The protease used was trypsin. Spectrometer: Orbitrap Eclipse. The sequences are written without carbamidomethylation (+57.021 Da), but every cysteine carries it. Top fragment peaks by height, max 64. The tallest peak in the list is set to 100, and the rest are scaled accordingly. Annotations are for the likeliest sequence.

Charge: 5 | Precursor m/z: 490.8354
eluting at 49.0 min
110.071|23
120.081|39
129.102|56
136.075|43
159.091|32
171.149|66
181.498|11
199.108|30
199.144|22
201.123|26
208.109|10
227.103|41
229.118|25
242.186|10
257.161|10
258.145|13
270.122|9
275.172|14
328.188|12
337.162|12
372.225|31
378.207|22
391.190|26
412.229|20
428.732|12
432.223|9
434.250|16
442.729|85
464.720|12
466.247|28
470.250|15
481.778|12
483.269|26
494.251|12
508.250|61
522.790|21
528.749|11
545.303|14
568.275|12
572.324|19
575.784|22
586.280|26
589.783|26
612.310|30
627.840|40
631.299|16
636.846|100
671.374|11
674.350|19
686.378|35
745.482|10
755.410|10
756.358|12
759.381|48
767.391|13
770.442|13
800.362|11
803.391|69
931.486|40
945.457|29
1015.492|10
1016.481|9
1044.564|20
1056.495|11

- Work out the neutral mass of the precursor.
  2449.141 Da; that is (m/z − 1.00728) times 5.

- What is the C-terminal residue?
  Lysine (K).

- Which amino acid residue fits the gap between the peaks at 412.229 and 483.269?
  The difference is 71.040, which corresponds to alanine (A), residue mass 71.037.

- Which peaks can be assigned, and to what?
  y2 275.172; y3 412.229; y4 483.269; y5 612.310; y6 759.381; y7 945.457; y9^2+ 586.280; y9^3+ 391.190; b7 755.410; b7^2+ 378.207; b8^2+ 442.729; b9 1015.492; b9^2+ 508.250; b10^2+ 589.783; y1-H2O 129.102; y2-H2O 257.161; y2-NH3 258.145; y4-NH3 466.247; y7-NH3^2+ 464.720; y8-H2O 1056.495; y8-H2O^2+ 528.749; b2-NH3 199.108; b11-H2O^2+ 631.299; internal TV 201.123; internal PE 227.103; internal AHQ 337.162; imm H 110.071; imm F 120.081; imm Y 136.075; imm W 159.091

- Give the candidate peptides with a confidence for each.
  KSTVTTHEMYTPEWFEAHQK [0.99]
Likely interfering peptide: VVEVLKEEIQER (3+, m/z 490.94): b2 199.144; b3 328.188; y3 432.223; y4 545.303; y5 674.350; y6 803.391; y7 931.486